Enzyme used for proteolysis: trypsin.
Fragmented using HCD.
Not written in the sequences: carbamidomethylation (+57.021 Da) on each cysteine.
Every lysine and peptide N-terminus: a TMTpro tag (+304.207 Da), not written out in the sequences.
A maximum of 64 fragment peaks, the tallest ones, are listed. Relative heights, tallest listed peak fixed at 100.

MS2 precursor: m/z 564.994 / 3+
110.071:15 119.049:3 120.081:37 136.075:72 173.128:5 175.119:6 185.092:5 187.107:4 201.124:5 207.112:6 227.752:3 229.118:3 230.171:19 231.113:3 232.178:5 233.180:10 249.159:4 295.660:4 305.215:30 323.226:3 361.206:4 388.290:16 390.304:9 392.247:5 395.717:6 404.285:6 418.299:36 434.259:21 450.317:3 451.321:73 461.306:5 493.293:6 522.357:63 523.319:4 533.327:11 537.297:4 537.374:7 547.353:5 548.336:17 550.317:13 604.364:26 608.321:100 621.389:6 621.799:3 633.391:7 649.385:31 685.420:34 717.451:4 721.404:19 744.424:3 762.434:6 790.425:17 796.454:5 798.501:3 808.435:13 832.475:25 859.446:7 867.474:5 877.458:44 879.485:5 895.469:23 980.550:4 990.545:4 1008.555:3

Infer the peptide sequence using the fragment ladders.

The precursor at m/z 564.994, charge 3+, has a neutral mass of 1691.960 Da.

In the y series, reading runs from the C-terminus and begins at water plus a proton (19.018):
y1 451.321: +432.303 = K(+304.21)
y2 522.357: +71.036 = A
y3 685.420: +163.063 = Y
y4 798.501: +113.081 = L/I
Taking the last y ion from MH+ leaves 894.47 = unidentified residues

Take a proton (1.007) as the start and read the b series from the N-terminus:
b1 392.247: +391.240 = S with the terminal +304.21
b2 493.293: +101.046 = T
b3 608.321: +115.028 = D
b4 721.404: +113.083 = L/I
b5 808.435: +87.031 = S
b6 895.469: +87.034 = S
b7 1008.555: +113.086 = L/I
Between the last b ion and the whole peptide (MH+ - H2O): 666.40 = unidentified residues

The spectrum is assigned to STDISSLYAK, calculated mass 1691.959 Da. The masses do not tell L from I, so that choice is not read from the ladders.

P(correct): 99%
Fragment matches:
  451.321 y(1)
  522.357 y(2)
  685.420 y(3)
  798.501 y(4)
  392.247 b(1)
  493.293 b(2)
  608.321 b(3)
  721.404 b(4)
  808.435 b(5)
  895.469 b(6)
  1008.555 b(7)
  790.425 b(5)-H2O
  877.458 b(6)-H2O
  990.545 b(7)-H2O
  867.474 a(6)
  173.128 IS-CO internal
  201.124 IS internal
  229.118 DI internal
  136.075 Y immonium
  305.215 tag ion